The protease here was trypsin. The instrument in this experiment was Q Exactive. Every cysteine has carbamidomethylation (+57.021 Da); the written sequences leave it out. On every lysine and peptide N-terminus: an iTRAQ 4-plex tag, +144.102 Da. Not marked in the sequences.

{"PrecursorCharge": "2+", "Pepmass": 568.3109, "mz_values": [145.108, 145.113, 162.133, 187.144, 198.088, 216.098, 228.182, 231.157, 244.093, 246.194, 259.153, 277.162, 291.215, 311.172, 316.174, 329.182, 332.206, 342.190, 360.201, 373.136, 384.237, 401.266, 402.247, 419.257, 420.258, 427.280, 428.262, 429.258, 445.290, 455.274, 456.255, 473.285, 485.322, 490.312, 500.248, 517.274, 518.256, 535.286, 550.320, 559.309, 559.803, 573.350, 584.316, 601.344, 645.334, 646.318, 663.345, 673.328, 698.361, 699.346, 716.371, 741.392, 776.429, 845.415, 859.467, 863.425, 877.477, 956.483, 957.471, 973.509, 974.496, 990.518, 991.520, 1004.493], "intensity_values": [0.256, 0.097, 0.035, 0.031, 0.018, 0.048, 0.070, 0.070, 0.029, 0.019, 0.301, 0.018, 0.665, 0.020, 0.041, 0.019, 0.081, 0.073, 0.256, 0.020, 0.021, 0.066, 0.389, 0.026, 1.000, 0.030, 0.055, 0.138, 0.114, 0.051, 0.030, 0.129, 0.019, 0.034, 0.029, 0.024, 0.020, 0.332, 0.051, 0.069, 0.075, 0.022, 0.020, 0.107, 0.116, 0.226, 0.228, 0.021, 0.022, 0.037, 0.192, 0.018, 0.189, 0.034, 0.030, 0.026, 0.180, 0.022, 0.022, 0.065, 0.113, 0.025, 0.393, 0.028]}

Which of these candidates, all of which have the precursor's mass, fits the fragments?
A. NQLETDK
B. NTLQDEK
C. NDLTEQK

Answer: B (NTLQDEK).

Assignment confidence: 0.99
What each peak is: 145.108 intact tag; 216.098 int QD-CO; 231.157 a1; 244.093 int QD; 259.153 b1; 291.215 y1; 332.206 a2; 342.190 b2-H2O; 360.201 b2; 373.136 int QDE; 402.247 y2-H2O; 420.258 y2; 445.290 a3; 455.274 b3-H2O; 456.255 b3-NH3; 473.285 b3; 517.274 y3-H2O; 518.256 y3-NH3; 535.286 y3; 559.309 p-H2O++; 559.803 p-NH3++; 573.350 a4; 584.316 b4-NH3; 601.344 b4; 645.334 y4-H2O; 646.318 y4-NH3; 663.345 y4; 698.361 b5-H2O; 699.346 b5-NH3; 716.371 b5; 776.429 y5; 845.415 b6; 859.467 y6-H2O; 877.477 y6